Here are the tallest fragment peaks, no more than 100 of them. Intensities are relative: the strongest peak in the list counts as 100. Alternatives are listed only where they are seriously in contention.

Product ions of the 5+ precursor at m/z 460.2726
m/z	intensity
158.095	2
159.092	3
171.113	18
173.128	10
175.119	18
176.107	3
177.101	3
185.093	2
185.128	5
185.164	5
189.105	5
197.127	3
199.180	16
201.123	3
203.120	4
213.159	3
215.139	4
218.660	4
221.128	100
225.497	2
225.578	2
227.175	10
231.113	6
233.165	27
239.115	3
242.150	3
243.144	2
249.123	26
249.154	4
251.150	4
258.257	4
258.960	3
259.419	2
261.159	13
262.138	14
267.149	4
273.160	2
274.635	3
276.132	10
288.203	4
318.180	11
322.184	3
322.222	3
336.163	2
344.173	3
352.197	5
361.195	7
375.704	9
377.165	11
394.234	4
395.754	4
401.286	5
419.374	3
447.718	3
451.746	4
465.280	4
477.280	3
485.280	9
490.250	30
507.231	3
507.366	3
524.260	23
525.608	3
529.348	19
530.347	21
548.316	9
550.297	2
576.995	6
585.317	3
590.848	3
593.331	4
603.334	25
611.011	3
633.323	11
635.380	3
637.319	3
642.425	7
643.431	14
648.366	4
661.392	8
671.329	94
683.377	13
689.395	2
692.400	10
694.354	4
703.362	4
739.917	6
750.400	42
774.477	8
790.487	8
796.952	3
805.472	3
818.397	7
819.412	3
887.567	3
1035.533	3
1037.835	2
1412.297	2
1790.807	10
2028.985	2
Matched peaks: 175.119: y1 | 185.128: b2 | 242.150: b3 | 477.280: y4 | 548.316: y5 | 576.995: y15+++ | 648.366: y17+++ | 661.392: y6 | 683.377: y12++ | 739.917: y13++ | 774.477: y7 | 887.567: y8
Matches:
* AIGIITHILPEDHLLLASSKR, probable, 90%
Modified residues: none | Chemical formula: C104H177N29O29 | Error: -0.0 ppm | Intensity explained: 10% | Backbone bonds with an ion: 12 of 20 | Organism: Homo sapiens | Precursor neutral mass: 2296.327 Da | Order taken from the database: A1-I2, I5-T6, H7-I8, P10-H13, S18-K20
Probably co-isolated: GLFIIDDK, charge 2, m/z 460.76; its peaks: 171.113: b2 | 262.138: y2 | 318.180: b3 | 377.165: y3 | 490.250: y4 | 603.334: y5 | 750.400: y6

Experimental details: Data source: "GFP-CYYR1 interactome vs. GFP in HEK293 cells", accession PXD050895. Derived from Homo sapiens. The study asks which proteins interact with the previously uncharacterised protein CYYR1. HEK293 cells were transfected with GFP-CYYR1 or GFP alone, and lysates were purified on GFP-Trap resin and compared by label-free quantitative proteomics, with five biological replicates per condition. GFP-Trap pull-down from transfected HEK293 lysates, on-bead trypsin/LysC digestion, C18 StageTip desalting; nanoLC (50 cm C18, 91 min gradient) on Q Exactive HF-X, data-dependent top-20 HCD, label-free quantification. The digesting enzyme was trypsin. Fragmentation was carried out by HCD, with Q Exactive HF-X as the instrument.